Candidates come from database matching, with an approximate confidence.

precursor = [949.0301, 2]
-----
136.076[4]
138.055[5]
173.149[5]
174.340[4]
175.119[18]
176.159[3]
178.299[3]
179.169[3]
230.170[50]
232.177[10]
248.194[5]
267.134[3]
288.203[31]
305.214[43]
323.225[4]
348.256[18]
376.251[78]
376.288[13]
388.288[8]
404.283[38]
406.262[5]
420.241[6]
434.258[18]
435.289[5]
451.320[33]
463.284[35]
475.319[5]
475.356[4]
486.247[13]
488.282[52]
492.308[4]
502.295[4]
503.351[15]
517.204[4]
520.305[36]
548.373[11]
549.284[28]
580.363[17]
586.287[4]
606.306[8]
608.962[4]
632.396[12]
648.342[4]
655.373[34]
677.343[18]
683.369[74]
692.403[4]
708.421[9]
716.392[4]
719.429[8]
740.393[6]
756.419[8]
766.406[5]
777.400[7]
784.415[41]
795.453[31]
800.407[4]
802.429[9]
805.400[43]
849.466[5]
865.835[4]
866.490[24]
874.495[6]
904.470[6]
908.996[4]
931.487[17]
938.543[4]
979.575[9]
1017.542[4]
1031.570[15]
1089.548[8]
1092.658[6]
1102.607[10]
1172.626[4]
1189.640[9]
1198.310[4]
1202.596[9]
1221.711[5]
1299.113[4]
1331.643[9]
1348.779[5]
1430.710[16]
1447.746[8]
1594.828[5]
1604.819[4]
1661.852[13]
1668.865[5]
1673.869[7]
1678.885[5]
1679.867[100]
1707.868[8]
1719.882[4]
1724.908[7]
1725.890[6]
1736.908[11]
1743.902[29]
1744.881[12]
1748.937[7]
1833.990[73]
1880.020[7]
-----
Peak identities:
* 305.21 = whole tag
* 406.26 = a(1)
* 434.26 = b(1)
* 451.32 = y(1)
* 549.28 = b(2)
* 580.36 = y(2)
* 606.31 = b(3)
* 677.34 = b(4)
* 708.42 = y(3)
* 795.45 = y(4)
* 805.40 = b(5)
* 849.47 = y(5)-17
* 866.49 = y(5)
* 979.58 = y(6)
* 1031.57 = b(7)
* 1092.66 = y(7)
* 1102.61 = b(8)
* 1189.64 = b(9)
* 1348.78 = y(10)
Proposed peptide: (tmtpro)-EDGAQLLASQEK(tmtpro) (firm)
Modifications: a TMTpro tag on the N-terminus and a TMTpro tag on K12
Elemental formula: C69[13C]14H139N17[15N]4O28
Monoisotopic mass: 1896.0450 Da
Bond coverage: 11 of 11
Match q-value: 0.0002
Taxon: Mus musculus
Observed mass: 1896.046 Da
Order taken from the database: none

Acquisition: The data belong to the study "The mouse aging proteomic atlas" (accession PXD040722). The sample was sourced from Mus musculus. Conditions of this sample: strain: C57BL/6J; genotype: wild type; mixed in run: ages 6, 15, 24 and 30 months. Cleavage enzyme: trypsin. The mass spectrometer was Orbitrap Fusion Lumos.